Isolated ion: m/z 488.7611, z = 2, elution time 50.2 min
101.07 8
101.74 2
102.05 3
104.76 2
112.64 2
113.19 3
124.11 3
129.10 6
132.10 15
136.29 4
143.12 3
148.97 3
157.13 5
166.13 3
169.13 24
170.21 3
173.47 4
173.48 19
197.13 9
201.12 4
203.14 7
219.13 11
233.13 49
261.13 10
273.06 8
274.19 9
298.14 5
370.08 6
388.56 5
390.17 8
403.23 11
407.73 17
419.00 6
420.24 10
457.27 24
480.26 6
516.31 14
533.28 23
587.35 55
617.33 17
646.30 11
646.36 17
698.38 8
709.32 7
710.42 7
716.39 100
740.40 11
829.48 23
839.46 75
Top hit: M(ox)LEALERV, very high
Modified residues: oxidation on M1; Elemental formula: C41H73N11O14S; Precursor mass error: +1.8 ppm; Observed mass: 975.508 Da; Residues the ladder does not order: R7-V8
Fragment ions: 274.19: y2 | 403.23: y3 | 516.31: y4 | 587.35: y5 | 716.39: y6 | 829.48: y7 | 261.13: b2 | 390.17: b3 | 698.38: y6-H2O | 197.13: b2-CH4SO | 233.13: a2 | 102.05: imm. E

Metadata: Derived from Homo sapiens. Protease treatment was omitted before the peptides were measured. The experiment used Orbitrap Fusion as its mass spectrometer.